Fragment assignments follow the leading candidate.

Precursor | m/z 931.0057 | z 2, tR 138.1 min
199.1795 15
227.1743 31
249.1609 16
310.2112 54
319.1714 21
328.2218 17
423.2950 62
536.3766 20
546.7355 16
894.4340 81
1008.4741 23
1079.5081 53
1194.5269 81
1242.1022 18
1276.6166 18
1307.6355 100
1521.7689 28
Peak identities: 319.1714 (y3 +GSR); 894.4340 (y8); 1008.4741 (y9 +N); 1079.5081 (y10 +A); 1194.5269 (y11 +D); 1307.6355 (y12 +L); 1521.7689 (y14 +TI); 227.1743 (b2 +LL); 423.2950 (b4-H2O); 536.3766 (b5-H2O); 199.1795 (a2); 310.2112 (internal-LLT-H2O); 328.2218 (internal-LLT)
Candidate peptides: {"LLLTILDANPYLSDGSR": "99%"}
Modified residues: none | Mass error: -1.3 ppm | Backbone bonds with an ion: 8 of 16 | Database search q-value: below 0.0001 | Protein's organism: Chlamydomonas reinhardtii | Stretches of unproven order: T4-I5, P10-D14, G15-R17

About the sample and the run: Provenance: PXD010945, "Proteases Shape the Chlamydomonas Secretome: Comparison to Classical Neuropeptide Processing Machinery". The specimen is from Chlamydomonas reinhardtii. Recorded for this sample: material: soluble secretome of mating gametes; extract: SDS-PAGE gel slice, tryptic digest. The protease here was trypsin. These spectra were measured on Orbitrap Fusion.